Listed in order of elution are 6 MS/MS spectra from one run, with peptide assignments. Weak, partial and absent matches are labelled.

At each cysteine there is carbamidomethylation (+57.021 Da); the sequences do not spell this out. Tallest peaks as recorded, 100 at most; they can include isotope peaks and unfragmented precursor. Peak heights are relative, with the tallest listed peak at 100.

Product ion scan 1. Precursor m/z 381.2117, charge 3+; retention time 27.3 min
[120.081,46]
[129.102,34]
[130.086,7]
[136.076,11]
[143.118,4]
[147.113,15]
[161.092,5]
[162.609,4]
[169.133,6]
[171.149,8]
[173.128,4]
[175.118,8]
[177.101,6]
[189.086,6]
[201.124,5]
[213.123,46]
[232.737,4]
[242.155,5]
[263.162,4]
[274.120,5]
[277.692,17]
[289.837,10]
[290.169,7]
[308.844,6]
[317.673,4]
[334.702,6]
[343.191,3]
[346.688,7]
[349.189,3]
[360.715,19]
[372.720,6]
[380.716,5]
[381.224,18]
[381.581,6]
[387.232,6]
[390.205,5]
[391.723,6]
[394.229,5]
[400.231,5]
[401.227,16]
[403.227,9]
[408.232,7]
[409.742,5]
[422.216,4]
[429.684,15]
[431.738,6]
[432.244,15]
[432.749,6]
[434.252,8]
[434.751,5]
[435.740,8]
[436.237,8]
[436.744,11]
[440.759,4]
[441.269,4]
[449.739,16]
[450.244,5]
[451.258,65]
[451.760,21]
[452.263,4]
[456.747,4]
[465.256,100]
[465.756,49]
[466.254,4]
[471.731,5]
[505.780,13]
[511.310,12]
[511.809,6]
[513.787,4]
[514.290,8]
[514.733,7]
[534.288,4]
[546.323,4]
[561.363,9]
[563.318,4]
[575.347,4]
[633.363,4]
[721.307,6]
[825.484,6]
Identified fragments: no ion series assigned
Best candidate: no reliable match

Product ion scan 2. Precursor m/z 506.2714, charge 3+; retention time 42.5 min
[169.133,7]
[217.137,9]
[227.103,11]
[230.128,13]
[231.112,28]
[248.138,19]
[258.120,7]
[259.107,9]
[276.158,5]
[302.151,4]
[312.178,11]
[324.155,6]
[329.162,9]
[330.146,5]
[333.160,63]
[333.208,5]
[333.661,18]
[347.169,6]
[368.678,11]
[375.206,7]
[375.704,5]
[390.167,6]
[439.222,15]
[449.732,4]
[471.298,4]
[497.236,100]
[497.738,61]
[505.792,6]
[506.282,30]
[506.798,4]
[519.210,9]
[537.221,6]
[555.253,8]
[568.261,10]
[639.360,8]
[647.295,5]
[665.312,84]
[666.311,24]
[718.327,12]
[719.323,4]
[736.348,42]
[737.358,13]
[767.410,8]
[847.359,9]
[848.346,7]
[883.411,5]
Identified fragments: no ion series assigned
Best candidate: unidentified
Several fragments fit a peptide of similar m/z: QFAPEYEK, charge 2, m/z 506.24; its peaks: 347.169 is b3; 439.222 is y3; 568.261 is y4; 665.312 is y5; 736.348 is y6

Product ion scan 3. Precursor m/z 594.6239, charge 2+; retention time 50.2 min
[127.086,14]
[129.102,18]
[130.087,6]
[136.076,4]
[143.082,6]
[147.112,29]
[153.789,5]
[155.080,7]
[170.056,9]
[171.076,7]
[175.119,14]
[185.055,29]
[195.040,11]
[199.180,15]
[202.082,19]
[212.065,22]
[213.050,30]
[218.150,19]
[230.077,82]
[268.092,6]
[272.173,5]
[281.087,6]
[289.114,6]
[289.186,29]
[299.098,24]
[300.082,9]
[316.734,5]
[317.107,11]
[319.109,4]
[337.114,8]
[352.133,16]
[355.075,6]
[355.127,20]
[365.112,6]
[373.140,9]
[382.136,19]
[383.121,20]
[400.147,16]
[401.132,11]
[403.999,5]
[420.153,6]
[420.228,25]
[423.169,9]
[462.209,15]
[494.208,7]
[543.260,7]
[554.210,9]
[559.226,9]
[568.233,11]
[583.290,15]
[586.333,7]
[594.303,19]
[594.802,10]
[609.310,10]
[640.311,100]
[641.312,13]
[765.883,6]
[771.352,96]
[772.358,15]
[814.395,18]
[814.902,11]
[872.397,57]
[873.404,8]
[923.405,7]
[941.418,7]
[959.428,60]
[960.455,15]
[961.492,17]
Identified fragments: no ion series assigned
Best candidate: unassigned
Several fragments fit a peptide of similar m/z: DNSTMGYMAAK, charge 2, m/z 594.75; its peaks: 147.112 is y1; 218.150 is y2; 230.077 is b2; 289.186 is y3; 317.107 is b3; 420.228 is y4; 583.290 is y5; 640.311 is y6; 771.352 is y7; 872.397 is y8; 959.428 is y9

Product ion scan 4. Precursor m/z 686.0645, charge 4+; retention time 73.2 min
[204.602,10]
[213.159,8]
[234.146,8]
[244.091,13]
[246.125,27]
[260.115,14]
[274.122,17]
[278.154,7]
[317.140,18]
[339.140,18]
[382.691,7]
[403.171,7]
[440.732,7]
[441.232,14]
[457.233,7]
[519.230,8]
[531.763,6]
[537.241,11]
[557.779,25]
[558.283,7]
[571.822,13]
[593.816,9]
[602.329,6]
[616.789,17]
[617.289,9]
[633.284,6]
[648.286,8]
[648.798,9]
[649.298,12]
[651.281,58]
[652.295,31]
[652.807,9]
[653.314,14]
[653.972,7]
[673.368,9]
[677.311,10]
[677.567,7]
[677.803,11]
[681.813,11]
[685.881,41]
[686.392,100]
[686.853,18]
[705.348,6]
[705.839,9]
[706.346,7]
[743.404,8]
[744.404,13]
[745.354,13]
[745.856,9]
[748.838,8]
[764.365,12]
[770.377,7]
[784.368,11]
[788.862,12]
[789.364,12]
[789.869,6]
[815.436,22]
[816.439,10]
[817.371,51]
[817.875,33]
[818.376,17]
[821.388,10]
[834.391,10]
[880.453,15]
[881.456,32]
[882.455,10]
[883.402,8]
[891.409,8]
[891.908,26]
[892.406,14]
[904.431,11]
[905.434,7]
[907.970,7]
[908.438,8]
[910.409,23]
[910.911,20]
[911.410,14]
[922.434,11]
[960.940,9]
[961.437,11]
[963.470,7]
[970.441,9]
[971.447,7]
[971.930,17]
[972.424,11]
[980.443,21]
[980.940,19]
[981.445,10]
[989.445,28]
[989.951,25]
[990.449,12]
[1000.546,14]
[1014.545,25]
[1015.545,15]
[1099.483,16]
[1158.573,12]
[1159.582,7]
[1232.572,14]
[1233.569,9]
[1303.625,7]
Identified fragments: 278.154 is y2 +MK; 963.470 is y8; 1232.572 is y11 +GPD; 616.789 is y11++; 1303.625 is y12 +A; 745.354 is y13++ +W; 788.862 is y14++ +S; 817.371 is y15++ +G; 910.409 is y16++ +W; 960.940 is y17++ +T; 989.445 is y18++ +G; 339.140 is b4; 537.241 is b6 +PT; 651.281 is b7 +N; 764.365 is b8 +L; 382.691 is b8++; 821.388 is b9 +G; 922.434 is b10 +T; 980.443 is y18-H2O++; 519.230 is b6-H2O; 260.115 is b6-H2O++; 633.284 is b7-H2O; 317.140 is b7-H2O++; 904.431 is b10-H2O; 681.813 is p-NH3++++; 617.289 is y11++ M+1; 745.856 is y13++ M+1; 789.364 is y14++ M+1; 789.869 is y14++ M+2; 817.875 is y15++ M+1; 818.376 is y15++ M+2; 905.434 is b10-H2O M+1; 910.911 is y16++ M+1; 911.410 is y16++ M+2; 961.437 is y17++ M+1; 980.940 is y18-H2O++ M+1; 981.445 is y18-H2O++ M+2; 989.951 is y18++ M+1; 990.449 is y18++ M+2; 1233.569 is y11 M+1
Best candidate: HGGSPTNLGTWGSWAGPDHDKFSAMK (99%)
Modified residues: none
Chemical formula: C121H173N35O37S
Explained intensity: 42%
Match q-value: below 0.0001

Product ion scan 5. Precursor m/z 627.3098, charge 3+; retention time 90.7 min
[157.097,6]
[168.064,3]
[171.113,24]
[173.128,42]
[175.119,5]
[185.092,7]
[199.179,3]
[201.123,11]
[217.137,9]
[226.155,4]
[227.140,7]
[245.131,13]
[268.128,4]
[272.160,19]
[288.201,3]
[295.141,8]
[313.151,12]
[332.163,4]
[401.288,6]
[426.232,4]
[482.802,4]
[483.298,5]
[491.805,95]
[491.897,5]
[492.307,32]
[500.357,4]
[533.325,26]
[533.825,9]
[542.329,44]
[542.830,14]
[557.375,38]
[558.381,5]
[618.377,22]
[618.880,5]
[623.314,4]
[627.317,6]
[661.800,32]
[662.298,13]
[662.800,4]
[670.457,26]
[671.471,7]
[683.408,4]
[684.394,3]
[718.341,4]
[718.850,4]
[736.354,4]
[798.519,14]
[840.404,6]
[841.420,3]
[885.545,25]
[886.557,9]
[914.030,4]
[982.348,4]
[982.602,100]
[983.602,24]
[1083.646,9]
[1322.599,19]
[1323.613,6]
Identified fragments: 736.354 is y6; 1322.599 is y11; 661.800 is y11++; 718.341 is y12++ +I; 840.404 is y14++ +ML; 201.123 is b2 +TV; 332.163 is b3 +M; 173.128 is a2; 662.298 is y11++ M+1; 662.800 is y11++ M+2; 1323.613 is y11 M+1
Best candidate: TVMLIPDDKMSEIMEK (90%)
Modified residues: none
Chemical formula: C80H138N18O27S3
Explained intensity: 17%
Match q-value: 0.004

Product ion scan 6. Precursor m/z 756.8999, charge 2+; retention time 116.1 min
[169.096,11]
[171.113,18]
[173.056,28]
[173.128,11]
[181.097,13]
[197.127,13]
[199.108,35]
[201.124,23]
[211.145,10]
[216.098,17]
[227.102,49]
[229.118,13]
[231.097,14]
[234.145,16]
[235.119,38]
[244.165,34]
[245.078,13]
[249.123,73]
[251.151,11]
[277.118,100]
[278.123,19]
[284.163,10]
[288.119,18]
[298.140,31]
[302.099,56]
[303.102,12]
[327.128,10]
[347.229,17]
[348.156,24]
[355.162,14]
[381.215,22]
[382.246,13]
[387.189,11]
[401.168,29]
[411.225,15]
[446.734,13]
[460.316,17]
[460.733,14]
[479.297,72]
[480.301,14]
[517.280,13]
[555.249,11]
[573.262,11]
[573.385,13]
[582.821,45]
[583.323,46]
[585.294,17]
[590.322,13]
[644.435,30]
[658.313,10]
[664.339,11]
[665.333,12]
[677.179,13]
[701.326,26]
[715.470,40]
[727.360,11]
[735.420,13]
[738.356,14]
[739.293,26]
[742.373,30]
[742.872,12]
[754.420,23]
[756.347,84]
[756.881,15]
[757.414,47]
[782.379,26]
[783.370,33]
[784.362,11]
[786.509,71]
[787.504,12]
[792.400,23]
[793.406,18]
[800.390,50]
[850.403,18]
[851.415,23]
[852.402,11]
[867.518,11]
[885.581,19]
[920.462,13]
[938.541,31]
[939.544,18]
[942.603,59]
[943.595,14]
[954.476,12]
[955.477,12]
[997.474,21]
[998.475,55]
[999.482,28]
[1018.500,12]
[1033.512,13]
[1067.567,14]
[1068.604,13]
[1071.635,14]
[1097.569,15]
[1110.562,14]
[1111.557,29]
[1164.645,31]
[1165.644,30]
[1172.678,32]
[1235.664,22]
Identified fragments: no ion series assigned
Best candidate: no peptide assigned
Several fragments fit a peptide of similar m/z: AASQNTQVPTVTEGVAAALLLSK, charge 3, m/z 757.08; its peaks: 234.145 is y2; 347.229 is y3; 460.316 is y4; 573.262 is b6; 644.435 is y6; 701.326 is b7; 715.470 is y7; 786.509 is y8; 800.390 is b8; 885.581 is y9; 942.603 is y10; 1071.635 is y11

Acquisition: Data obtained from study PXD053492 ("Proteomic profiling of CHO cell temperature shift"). In terms of species, the sample is from Cricetulus griseus. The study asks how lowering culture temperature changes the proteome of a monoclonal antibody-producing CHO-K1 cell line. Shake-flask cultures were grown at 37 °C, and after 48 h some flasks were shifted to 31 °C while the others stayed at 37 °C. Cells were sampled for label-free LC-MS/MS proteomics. The sample: strain: CHO-K1 (monoclonal antibody producing); material: cells; medium: SFM-II; treatment: 37 °C (no shift). Proteolysis was carried out with trypsin. The mass spectrometer used was Orbitrap Eclipse, with HCD as the fragmentation method.